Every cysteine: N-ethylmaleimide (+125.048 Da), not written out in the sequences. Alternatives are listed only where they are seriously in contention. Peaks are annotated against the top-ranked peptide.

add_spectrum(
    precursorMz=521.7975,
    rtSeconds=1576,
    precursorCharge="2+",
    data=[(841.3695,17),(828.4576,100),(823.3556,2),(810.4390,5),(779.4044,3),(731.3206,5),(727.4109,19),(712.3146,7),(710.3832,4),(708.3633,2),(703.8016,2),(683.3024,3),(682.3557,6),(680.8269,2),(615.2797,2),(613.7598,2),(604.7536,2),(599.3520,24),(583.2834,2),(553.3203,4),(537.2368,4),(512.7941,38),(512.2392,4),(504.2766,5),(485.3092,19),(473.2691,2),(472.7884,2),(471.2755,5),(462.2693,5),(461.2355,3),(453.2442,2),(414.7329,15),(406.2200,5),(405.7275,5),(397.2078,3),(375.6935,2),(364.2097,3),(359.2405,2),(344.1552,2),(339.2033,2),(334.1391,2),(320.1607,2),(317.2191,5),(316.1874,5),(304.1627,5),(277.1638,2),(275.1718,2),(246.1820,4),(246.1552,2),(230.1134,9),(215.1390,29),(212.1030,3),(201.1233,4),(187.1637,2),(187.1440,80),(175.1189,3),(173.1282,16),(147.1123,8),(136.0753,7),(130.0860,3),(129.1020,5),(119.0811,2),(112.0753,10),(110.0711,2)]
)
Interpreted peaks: 147.1123 y1+ +K, 246.1820 y2+ +V, 317.2191 y3+ +A, 485.3092 y5+ +PA, 599.3520 y6+ +N, 727.4109 y7+ +Q, 364.2097 y7++, 828.4576 y8+ +T, 414.7329 y8++, 471.2755 y9++ +L, 215.1390 b2+ +TL, 316.1874 b3+ +T, 129.1020 y1-H2O+, 130.0860 y1-NH3+, 710.3832 y7-NH3+, 405.7275 y8-H2O++, 406.2200 y8-NH3++, 462.2693 y9-H2O++, 708.3633 b7-H2O+, 779.4044 b8-H2O+, 187.1440 a2+, 512.7941 p-H2O++, 212.1030 int NP, 230.1134 int TQ, 339.2033 int PAAV, 344.1552 int TQN
Matches:
* TLTQNPAAVK (prob. 0.99)
Formula: C45H79N13O15 | Precursor mass error: -1.4 ppm | Explained intensity: 72% | Backbone bonds with an ion: 8 of 9 | Cleavage: one end was not made by the enzyme

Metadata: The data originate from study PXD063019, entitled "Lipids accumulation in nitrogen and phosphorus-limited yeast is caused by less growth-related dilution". The study covers Yarrowia lipolytica and Rhodotorula toruloides. Experimental condition: strain: IFO0880; material: cells; method: label-free data-dependent acquisition, Orbitrap Fusion Lumos. The peptides result from digestion with trypsin. Fragmentation was carried out by HCD.